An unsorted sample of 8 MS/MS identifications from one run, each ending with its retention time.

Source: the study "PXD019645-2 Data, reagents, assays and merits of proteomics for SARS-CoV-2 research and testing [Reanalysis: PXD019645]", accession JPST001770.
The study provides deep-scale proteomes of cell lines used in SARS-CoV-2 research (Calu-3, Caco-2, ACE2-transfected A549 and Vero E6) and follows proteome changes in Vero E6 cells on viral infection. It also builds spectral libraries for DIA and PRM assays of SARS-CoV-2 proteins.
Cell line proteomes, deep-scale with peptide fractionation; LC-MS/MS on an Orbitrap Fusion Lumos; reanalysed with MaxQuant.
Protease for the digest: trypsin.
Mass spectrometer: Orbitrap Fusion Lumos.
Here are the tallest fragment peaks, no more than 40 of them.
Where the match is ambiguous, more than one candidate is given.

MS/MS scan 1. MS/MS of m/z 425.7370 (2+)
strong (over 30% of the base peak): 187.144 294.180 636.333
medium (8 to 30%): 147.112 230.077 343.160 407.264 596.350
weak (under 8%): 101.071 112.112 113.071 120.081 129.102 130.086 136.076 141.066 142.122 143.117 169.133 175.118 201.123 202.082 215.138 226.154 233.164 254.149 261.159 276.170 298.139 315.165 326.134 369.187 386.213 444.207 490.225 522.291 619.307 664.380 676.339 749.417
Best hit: TINDIFK
Match confidence: 0.99
Ions assigned:
ion	m/z
y1	147.11
y2	294.18
y3	407.26
y4	522.29
y5	636.33
y6	749.42
b2	215.14
b4	444.21
y1-18	129.10
y1-17	130.09
y2-18	276.17
y5-17	619.31
a2	187.14
int ND-28	202.08
int ND	230.08
int IF-28	233.16
int IF	261.16
int IND	343.16
int NDIF	490.23
Imm-F	120.08
tR = 9.7 min

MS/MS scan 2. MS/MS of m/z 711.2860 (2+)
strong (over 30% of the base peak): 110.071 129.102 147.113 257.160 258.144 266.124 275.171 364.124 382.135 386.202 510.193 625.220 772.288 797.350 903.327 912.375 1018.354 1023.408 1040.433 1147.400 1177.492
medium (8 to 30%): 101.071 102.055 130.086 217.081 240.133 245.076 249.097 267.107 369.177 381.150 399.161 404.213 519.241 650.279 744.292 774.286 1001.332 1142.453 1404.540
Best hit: DEHQDFMDEQK
Match confidence: 0.99
Ions assigned:
ion	m/z
y1	147.11
y2	275.17
y3	404.21
y4	519.24
y5	650.28
y6	797.35
y7	912.38
y8	1040.43
y9	1177.49
b2	245.08
b3	382.14
b4	510.19
b5	625.22
b6	772.29
b7	903.33
b8	1018.35
b9	1147.40
y1-18	129.10
y1-17	130.09
y2-18	257.16
y2-17	258.14
y3-18	386.20
y8-17	1023.41
b3-18	364.12
b8-17	1001.33
a2	217.08
a6	744.29
int EH-18	249.10
int HQ	266.12
int EH	267.11
int HQD	381.15
Imm-Q	101.07
Imm-E	102.06
Imm-H	110.07
tR = 5.6 min

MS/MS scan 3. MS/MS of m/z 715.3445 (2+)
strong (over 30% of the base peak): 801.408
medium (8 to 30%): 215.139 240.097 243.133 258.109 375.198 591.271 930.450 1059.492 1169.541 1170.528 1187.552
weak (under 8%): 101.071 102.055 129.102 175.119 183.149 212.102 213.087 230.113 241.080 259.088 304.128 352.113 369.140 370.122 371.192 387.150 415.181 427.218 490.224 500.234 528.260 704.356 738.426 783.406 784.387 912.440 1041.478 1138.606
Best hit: LEQEEPLTDAER
Match confidence: 0.99
Ions assigned:
ion	m/z
y1	175.12
y3	375.20
y4	490.22
y5	591.27
y6	704.36
y7	801.41
y8	930.45
y9	1059.49
y10	1187.55
b2	243.13
b3	371.19
b4	500.23
y7-17	784.39
y8-18	912.44
y9-18	1041.48
y10-18	1169.54
y10-17	1170.53
a2	215.14
int EQ-28	230.11
int EQ-18	240.10
int EQ	258.11
int EQE-18	369.14
int EQE	387.15
int PLTD	427.22
Imm-Q	101.07
Imm-E	102.06
tR = 7.2 min

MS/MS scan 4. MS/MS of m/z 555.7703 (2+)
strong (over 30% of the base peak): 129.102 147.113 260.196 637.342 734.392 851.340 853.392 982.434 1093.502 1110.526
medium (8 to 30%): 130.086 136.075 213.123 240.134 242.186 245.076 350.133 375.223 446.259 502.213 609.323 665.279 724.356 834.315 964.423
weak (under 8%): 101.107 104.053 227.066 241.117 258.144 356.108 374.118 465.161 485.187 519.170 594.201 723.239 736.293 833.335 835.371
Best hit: KEEDYADLK
Match confidence: 0.99
Ions assigned:
ion	m/z
y1	147.11
y2	260.20
y3	375.22
y4	446.26
y5	609.32
y6	724.36
y7	853.39
y8	982.43
b2	258.14
b4	502.21
b5	665.28
b7	851.34
b8	964.42
y1-18	129.10
y1-17	130.09
y2-18	242.19
b2-18	240.13
b2-17	241.12
b4-17	485.19
b7-18	833.34
b7-17	834.32
a1	101.11
precursor	1110.53
int ED-18	227.07
int ED	245.08
int DYA	350.13
int EED-18	356.11
int EED	374.12
int DYAD	465.16
Imm-Y	136.08
tR = 4.8 min

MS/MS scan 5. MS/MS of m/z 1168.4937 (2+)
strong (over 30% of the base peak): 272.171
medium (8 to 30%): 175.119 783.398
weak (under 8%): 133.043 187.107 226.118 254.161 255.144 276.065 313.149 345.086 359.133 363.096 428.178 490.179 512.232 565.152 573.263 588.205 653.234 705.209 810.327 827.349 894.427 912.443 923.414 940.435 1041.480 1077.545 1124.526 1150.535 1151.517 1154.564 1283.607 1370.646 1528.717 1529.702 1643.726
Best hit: GSVSDC(+57.02)SDGTSELEEPLGEDPR
Match confidence: 0.99
Ions assigned:
ion	m/z
y1	175.12
y2	272.17
y5	573.26
y7	783.40
y8	912.44
y9	1041.48
y10	1154.56
y11	1283.61
y12	1370.65
y14	1528.72
y15	1643.73
y2-18	254.16
y2-17	255.14
y8-18	894.43
b3-18	226.12
b4-18	313.15
b5-18	428.18
b6-18	588.21
int SV	187.11
int DC(+57.02)	276.07
int SDC(+57.02)-18	345.09
int SDC(+57.02)	363.10
int PLGED	512.23
Imm-C(cam)	133.04
tR = 10.1 min

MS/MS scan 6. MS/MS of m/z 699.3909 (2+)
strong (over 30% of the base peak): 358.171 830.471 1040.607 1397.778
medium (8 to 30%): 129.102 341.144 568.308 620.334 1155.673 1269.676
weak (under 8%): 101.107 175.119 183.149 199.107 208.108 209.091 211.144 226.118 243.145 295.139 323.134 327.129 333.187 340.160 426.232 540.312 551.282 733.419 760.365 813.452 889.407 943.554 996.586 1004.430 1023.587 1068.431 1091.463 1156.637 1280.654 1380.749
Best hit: KNDPLPISTVGTR
Match confidence: 0.99
Ions assigned:
ion	m/z
y1	175.12
y3	333.19
y6	620.33
y7	733.42
y8	830.47
y9	943.55
y10	1040.61
y12	1269.68
b2	243.15
b3	358.17
b5	568.31
y8-17	813.45
y10-17	1023.59
b2-17	226.12
b3-18	340.16
b3-17	341.14
b5-17	551.28
a1	101.11
a5	540.31
precursor	1397.78
int PL-28	183.15
int PL	211.14
int NDP	327.13
tR = 7.9 min

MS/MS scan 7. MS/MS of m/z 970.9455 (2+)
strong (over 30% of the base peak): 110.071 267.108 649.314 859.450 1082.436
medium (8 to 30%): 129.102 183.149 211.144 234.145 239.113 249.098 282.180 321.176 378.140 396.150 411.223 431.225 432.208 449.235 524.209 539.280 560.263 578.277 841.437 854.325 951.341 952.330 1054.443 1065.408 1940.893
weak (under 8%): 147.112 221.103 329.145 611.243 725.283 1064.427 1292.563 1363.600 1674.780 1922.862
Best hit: HEEQSNEDIPIAEQSSK
Match confidence: 0.99
Ions assigned:
ion	m/z
y1	147.11
y2	234.15
y3	321.18
y4	449.24
y5	578.28
y6	649.31
y8	859.45
y15	1674.78
b2	267.11
b3	396.15
b4	524.21
b5	611.24
b6	725.28
b7	854.33
b9	1082.44
b11	1292.56
b12	1363.60
y1-18	129.10
y4-18	431.23
y4-17	432.21
y5-18	560.26
y8-18	841.44
b2-18	249.10
b3-18	378.14
b8-18	951.34
b8-17	952.33
b9-18	1064.43
b9-17	1065.41
a2	239.11
a9	1054.44
int IP-28	183.15
int IP	211.14
int PIA	282.18
int AEQ	329.15
int PIAE	411.22
int PIAEQ	539.28
Imm-H	110.07
tR = 6.0 min

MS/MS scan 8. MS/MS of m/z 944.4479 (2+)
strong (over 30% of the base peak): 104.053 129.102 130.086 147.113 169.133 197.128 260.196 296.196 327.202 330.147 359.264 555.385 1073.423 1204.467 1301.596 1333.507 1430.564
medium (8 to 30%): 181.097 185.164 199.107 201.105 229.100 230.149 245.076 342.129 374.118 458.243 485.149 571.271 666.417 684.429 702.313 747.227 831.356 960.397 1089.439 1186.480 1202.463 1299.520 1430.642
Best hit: MPTKEDEEEDEPVVIK
Match confidence: 0.99
Ions assigned:
ion	m/z
y1	147.11
y2	260.20
y3	359.26
y5	555.39
y6	684.43
y12	1430.64
b2	229.10
b3	330.15
b4	458.24
b6	702.31
b7	831.36
b8	960.40
b9	1089.44
b10	1204.47
b11	1333.51
b12	1430.56
y1-18	129.10
y1-17	130.09
y6-18	666.42
a2	201.11
int PV-28	169.13
int PT-18	181.10
int PV	197.13
int PT	199.11
int TK	230.15
int ED	245.08
int PVV	296.20
int PTK	327.20
int DEP	342.13
int EDE	374.12
int PTKED	571.27
Imm-M	104.05
tR = 7.5 min